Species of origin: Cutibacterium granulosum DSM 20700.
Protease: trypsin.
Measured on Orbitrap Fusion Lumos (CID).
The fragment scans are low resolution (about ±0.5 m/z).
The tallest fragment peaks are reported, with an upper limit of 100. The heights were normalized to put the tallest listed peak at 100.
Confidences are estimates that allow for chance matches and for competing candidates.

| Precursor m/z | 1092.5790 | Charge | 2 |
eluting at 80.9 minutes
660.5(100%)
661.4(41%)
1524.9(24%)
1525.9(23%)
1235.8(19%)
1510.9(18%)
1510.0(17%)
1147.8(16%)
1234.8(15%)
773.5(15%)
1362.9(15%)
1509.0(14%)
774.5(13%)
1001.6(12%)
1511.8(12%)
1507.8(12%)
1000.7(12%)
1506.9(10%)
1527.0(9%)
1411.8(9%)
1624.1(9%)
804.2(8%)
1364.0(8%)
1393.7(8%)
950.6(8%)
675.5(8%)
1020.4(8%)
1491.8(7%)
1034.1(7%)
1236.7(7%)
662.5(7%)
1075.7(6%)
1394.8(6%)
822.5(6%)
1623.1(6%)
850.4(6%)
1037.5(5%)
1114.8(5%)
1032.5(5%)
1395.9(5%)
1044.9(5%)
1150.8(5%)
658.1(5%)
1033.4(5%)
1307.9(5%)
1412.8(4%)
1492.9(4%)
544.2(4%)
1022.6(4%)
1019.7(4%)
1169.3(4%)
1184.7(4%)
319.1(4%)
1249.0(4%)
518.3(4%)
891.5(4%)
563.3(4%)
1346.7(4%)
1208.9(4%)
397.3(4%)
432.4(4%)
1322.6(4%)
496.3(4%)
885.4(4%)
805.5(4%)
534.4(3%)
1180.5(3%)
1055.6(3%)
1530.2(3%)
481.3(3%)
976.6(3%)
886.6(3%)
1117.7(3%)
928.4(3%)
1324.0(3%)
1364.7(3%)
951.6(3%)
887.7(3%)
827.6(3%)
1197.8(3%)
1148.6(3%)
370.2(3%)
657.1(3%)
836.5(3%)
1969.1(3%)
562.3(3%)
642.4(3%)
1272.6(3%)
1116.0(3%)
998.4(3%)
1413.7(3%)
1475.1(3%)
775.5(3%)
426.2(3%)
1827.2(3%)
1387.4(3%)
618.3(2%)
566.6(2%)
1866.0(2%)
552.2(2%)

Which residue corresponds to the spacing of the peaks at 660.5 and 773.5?
Between the peaks lies a gap of 113.0, matching leucine or isoleucine (L/I), for which the residue mass is 113.1.

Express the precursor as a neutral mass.
2183.143 Da, calculated as (m/z − 1.00728) × 2.

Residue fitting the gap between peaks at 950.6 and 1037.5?
Spacing 86.9 -> serine (S), residue mass 87.0.

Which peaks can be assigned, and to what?
432.4: y4, 660.5: y6 +PM, 773.5: y7 +L, 1000.7: y9 +NL, 1147.8: y10 +F, 1234.8: y11 +S, 1362.9: y12 +Q, 1510.0: y13 +F, 1623.1: y14 +I, 1827.2: y16 +GF, 562.3: b5, 675.5: b6 +I, 822.5: b7 +F, 950.6: b8 +Q, 1037.5: b9 +S, 1184.7: b10 +F, 1411.8: b12 +NL, 1524.9: b13 +L, 1866.0: b16 +PML, 397.3: b4-H2O, 1393.7: b12-H2O, 1506.9: b13-H2O, 1507.8: b13-NH3, 534.4: a5, 661.4: y6 isotope, 951.6: b8 isotope, 1148.6: y10 isotope, 1364.0: y12 isotope, 1412.8: b12 isotope, 1510.9: y13 isotope, 1525.9: b13 isotope

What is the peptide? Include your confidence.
{"EEVGFIFQSFNLLPMLTAK": 0.99}

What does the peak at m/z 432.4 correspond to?
m/z 432.4, ion y4, the last 4 residues (LTAK), charge 1+.